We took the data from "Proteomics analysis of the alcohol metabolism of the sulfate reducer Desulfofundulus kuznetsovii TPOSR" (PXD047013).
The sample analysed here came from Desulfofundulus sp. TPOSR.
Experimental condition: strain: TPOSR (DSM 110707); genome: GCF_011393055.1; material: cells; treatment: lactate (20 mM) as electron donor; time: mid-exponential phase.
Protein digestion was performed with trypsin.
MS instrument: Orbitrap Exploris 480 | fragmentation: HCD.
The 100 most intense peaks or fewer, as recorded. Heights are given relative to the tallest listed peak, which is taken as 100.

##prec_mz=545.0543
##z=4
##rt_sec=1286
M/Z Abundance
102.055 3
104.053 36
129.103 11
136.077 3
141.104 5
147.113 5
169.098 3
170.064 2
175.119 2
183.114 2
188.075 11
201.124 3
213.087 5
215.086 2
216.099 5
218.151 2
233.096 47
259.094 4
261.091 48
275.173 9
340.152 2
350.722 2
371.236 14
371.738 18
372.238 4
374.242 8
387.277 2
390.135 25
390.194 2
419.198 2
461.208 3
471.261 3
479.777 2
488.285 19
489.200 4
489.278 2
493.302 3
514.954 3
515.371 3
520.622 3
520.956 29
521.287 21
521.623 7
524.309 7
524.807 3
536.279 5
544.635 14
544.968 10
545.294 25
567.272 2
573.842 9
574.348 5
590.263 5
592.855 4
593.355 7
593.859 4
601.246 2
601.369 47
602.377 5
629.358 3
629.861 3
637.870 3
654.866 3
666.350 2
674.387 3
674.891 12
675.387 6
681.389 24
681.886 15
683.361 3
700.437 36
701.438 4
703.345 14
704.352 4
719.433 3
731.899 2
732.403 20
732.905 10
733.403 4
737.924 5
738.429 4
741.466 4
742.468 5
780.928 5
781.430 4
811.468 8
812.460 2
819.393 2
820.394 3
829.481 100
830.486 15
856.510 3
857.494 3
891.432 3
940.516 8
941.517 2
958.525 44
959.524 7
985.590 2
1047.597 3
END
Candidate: M(ox)NKAELISQVAEKTELTKK (very strong)
Modifications: oxidation on M1; Formula: C93H165N25O32S; Calculated monoisotopic mass: 2176.1773 Da; Mass error: +4.9 ppm; Matched intensity: 18%; Backbone bonds with an ion: 8 of 18; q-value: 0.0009; Protein: DNA-binding protein HU-beta (SAMN02745219_01013, A0A1M6DV52); Position in protein: 1-19; Neutral mass: 2176.188 Da; Order taken from the database: M1-E5, A11-K13, T14-K18
Fragment assignments: 102.055 = immonium E; 104.053 = immonium M; 129.103 = y1-H2O; 147.113 = y1; 479.777 = y8-H2O^2+; 524.309 = y9^2+; 524.807 = y9^2+ isotope; 573.842 = y10^2+; 574.348 = y10^2+ isotope; 590.263 = b5; 629.358 = y11-NH3^2+; 629.861 = y11-NH3^2+ isotope; 637.870 = y11^2+; 681.389 = y12^2+; 681.886 = y12^2+ isotope; 703.345 = b6; 704.352 = b6 isotope; 719.433 = y6; 737.924 = y13^2+; 738.429 = y13^2+ isotope; 1047.597 = y9